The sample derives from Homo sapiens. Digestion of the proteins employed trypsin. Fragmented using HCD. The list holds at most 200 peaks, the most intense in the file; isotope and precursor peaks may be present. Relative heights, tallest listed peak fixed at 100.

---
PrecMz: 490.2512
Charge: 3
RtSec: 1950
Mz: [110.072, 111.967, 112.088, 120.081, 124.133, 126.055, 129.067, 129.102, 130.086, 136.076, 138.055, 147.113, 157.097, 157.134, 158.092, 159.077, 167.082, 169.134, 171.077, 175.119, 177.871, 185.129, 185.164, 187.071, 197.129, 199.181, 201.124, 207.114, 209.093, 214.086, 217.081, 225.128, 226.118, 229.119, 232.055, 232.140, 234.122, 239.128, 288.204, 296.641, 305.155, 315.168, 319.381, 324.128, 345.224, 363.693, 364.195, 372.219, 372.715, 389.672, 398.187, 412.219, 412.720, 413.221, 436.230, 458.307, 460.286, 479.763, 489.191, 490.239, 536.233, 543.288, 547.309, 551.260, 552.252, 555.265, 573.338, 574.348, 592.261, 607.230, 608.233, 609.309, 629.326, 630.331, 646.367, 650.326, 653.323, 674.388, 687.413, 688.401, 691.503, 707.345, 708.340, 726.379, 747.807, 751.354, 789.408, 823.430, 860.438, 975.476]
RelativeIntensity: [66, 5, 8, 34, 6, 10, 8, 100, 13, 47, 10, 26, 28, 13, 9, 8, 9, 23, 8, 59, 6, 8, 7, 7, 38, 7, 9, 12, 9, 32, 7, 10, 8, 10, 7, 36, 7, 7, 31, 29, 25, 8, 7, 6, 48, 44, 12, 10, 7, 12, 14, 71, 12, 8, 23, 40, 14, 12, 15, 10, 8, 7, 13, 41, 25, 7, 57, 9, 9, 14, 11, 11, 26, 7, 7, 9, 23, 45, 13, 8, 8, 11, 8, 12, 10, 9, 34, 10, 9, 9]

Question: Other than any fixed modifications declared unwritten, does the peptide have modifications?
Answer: Yes, deamidation on N7.

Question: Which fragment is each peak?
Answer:
110.072	imm(H)
112.088	imm(R-NH3)
158.092	y1-NH3+
175.119	y1+
226.118	b2-H2O+
232.140	y2+
239.128	b4-NH3++
296.641	b5-NH3++
305.155	b5++
345.224	y3+
389.672	b7-NH3++
398.187	b7++
458.307	y4+
573.338	y5+
609.309	b5+
674.388	y6+
789.408	y7+
860.438	y8+
975.476	y9+

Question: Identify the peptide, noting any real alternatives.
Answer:
#1 KDLHDAN[+0.9840]TDLIGR 99%